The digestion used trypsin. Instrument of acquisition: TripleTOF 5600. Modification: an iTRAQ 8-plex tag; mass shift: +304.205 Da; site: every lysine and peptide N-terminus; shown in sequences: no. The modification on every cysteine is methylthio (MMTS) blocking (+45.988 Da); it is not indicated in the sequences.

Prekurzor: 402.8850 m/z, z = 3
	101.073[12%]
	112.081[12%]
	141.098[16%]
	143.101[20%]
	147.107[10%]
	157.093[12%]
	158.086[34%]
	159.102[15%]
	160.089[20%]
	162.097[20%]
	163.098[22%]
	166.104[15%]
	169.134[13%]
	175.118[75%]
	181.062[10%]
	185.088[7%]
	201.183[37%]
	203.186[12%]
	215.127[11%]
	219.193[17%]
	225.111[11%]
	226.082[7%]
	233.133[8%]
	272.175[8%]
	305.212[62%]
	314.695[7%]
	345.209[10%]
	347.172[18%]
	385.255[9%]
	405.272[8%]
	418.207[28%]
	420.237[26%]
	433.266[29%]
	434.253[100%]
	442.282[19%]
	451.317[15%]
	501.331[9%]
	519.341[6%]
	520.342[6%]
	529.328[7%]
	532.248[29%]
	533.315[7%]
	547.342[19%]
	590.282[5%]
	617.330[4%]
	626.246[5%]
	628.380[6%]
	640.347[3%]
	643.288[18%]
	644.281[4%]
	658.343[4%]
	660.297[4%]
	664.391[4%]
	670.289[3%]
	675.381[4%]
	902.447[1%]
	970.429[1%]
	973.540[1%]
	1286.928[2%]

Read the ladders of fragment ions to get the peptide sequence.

The precursor, m/z 402.8850 with charge state 3+, has neutral mass 1205.633 Da.

y series from the C-terminal end, starting value H2O + H+ (19.018):
y1 175.118: +156.100 = R
y3 347.172: +172.054 = possibly D + G
y4 418.207: +71.035 = A
y5 532.248: +114.041 = N
y6 660.297: +128.049 = Q
From the final y ion to the whole peptide (MH+): 546.34 = possibly E + L/I, after taking off the terminal +304.21

b ions read from the N-terminal end; the starting point is a proton (1.007):
b1 434.253: +433.246 = E with the terminal +304.21
b2 547.342: +113.089 = L/I

So far the sequence reads ELQNA{172.054}R, with masses in place of the unread parts. Each L may be isoleucine.

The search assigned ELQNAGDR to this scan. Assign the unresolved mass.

172.054 = GD (calculated 172.048)
Whole peptide: calculated 1205.631 Da, measured 1205.633.

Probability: 0.99
Peak annotations: 434.253 b1 | 175.118 y1 | 305.212 whole tag | 532.248 y5 | 418.207 y4 | 547.342 b2 | 643.288 y6-NH3 | 347.172 y3 | 529.328 b2-H2O | 519.341 a2 | 660.297 y6